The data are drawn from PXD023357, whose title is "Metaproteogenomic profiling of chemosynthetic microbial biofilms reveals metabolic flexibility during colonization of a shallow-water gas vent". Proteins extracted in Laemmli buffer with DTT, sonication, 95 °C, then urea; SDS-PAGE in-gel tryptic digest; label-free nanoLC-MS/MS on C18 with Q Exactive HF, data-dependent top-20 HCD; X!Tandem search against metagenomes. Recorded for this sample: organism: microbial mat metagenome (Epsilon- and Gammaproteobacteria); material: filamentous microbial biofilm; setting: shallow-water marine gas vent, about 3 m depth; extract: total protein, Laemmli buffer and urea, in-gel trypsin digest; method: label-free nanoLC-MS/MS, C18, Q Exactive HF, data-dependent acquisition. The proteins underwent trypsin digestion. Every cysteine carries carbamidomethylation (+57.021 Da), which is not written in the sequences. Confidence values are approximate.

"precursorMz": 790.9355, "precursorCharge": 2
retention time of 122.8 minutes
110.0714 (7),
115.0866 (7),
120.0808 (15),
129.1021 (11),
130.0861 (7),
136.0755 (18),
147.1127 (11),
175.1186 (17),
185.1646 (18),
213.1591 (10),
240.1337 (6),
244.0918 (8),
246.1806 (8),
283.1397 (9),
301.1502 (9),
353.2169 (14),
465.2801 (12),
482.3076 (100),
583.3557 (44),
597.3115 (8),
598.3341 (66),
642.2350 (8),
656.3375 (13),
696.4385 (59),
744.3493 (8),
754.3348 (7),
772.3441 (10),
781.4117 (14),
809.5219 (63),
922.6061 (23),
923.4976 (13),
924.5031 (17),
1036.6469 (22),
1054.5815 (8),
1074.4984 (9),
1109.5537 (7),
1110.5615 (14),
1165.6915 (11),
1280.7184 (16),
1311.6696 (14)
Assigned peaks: {"115.09": "a2", "175.12": "y1", "244.09": "internal EN", "283.14": "b4-H2O", "301.15": "b4", "465.28": "y4-NH3", "482.31": "y4", "583.36": "y5", "642.24": "b7-NH3", "696.44": "y6", "744.35": "a8", "754.33": "b8-H2O", "772.34": "b8", "809.52": "y7", "922.61": "y8", "1036.65": "y9", "1165.69": "y10", "1280.72": "y11"}
Match: AAGTDENILLTPPIR
Posterior probability: 0.99
Next best: nothing close
Modifications: none; Formula: C69H117N19O23; Theoretical neutral mass: 1579.8570 Da; Precursor error: -0.3 ppm; Intensity explained: 58%; Bond coverage: 9 of 14; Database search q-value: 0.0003; Measured neutral mass: 1579.856 Da